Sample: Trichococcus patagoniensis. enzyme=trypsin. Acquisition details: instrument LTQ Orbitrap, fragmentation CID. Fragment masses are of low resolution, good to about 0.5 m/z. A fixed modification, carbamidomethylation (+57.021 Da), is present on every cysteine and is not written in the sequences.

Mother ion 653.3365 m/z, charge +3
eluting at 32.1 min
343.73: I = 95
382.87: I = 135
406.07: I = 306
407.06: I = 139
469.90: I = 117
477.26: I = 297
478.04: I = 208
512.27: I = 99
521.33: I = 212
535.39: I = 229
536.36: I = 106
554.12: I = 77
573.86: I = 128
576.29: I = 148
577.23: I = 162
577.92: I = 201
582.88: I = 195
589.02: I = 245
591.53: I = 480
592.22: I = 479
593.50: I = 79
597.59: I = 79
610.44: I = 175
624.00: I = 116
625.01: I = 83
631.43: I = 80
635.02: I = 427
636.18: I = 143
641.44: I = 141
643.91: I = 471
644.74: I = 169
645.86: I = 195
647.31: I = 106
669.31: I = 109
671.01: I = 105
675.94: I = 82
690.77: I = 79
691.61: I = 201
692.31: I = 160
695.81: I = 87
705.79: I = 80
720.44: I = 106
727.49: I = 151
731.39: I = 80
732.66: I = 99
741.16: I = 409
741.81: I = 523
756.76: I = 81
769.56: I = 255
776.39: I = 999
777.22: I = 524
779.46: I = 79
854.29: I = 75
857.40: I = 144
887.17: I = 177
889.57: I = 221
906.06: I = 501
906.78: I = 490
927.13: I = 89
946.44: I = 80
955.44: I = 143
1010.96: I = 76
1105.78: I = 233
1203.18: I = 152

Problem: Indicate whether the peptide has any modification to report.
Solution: Yes, specifically oxidation on M2.

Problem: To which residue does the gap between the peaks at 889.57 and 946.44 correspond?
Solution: With a residue mass of 57.02, glycine (G) matches the gap of 56.87.

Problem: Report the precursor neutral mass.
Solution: 1956.988 Da, found by subtracting 1.00728 from the m/z and multiplying the difference by 3.

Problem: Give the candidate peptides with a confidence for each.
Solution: SM[Oxidation]TGHLLGAAGGIEAVACVK, very strong

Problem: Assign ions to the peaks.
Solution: y3 406.07; y4 477.26; b5-18 512.27; b12^2+ 535.39; y5 576.29; b13-18^2+ 582.88; b13^2+ 591.53; y6 647.31; b15^2+ 692.31; y15-18^2+ 705.79; b16^2+ 741.81; y7 776.39; y7 M+1 777.22; b18^2+ 857.40; y8 889.57; b19^2+ 906.78; y9 946.44; b10 955.44

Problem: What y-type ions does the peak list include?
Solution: y3, y4, y5, y6, y7, y8 and y9.

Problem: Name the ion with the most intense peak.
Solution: The peak at m/z 776.39 belongs to y7, i.e. the last 7 residues (EAVACVK), charge 1+.

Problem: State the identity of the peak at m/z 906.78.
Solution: m/z 906.78 represents b19^2+, namely the first 19 residues (SMTGHLLGAAGGIEAVACV), charge 2+.

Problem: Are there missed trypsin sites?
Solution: The peptide contains none.